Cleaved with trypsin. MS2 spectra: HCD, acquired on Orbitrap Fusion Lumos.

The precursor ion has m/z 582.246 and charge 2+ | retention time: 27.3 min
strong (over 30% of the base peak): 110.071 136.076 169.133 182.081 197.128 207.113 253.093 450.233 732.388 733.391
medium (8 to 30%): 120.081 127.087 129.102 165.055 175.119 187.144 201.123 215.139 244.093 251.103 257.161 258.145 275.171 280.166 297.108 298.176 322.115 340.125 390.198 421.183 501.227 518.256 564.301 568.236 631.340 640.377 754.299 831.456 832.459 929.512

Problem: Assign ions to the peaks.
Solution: H immonium 110.071, Y immonium 136.076, y1 182.081, b2 253.093, y2 297.108, b3-H2O 322.115, b3 340.125, b4-H2O 421.183, b5 568.236, b7 754.299

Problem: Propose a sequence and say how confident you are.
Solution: DHSVEEGLDY (confidence 0.99)